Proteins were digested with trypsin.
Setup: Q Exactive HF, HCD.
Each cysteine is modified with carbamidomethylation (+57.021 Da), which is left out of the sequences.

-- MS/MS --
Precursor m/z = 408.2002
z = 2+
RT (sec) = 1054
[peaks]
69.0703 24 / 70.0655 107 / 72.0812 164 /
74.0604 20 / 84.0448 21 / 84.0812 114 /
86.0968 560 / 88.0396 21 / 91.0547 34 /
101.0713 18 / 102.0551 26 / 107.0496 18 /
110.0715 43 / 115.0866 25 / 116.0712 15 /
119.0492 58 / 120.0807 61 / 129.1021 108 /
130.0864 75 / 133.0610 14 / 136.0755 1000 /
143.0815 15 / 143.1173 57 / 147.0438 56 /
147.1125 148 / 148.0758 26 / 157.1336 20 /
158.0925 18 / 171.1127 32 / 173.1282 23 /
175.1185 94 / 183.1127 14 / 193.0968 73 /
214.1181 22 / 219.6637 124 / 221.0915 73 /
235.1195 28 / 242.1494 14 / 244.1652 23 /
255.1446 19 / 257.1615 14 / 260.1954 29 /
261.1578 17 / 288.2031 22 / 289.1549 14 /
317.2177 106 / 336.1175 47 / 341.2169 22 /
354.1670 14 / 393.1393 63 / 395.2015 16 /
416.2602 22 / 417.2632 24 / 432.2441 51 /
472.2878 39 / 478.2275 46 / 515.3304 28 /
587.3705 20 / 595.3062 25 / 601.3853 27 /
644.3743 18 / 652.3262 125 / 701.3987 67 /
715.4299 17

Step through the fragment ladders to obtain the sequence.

The precursor appears at m/z 408.2002 with charge 2+; its neutral mass is 814.386 Da.

y-ion ladder, read starting at the C-terminus, from H2O plus a proton (19.018):
y1 147.1125: +128.0947 = K
y2 260.1954: +113.0829 = L/I
y3 317.2177: +57.0223 = G
y4 432.2441: +115.0264 = D
y5 595.3062: +163.0621 = Y
y6 652.3262: +57.0200 = G
Going from the last y ion to the whole peptide (MH+): 163.07 = Y

So the match is YGYDGIK, and its mass works out to 814.386 Da. Caveat: nothing in these steps tells L from I.

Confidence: 99%
What each peak is: 84.0812 -> immonium K-NH3 | 86.0968 -> immonium L/I | 88.0396 -> immonium D | 129.1021 -> y1-H2O | 130.0864 -> y1-NH3 | 136.0755 -> immonium Y | 143.1173 -> int(GI-CO) | 147.1125 -> y1 | 171.1127 -> int(GI) | 193.0968 -> a2 | 221.0915 -> b2 | 260.1954 -> y2 | 289.1549 -> y5-H2O++ | 317.2177 -> y3 | 336.1175 -> int(GYD) | 393.1393 -> int(GYDG) | 432.2441 -> y4 | 595.3062 -> y5 | 652.3262 -> y6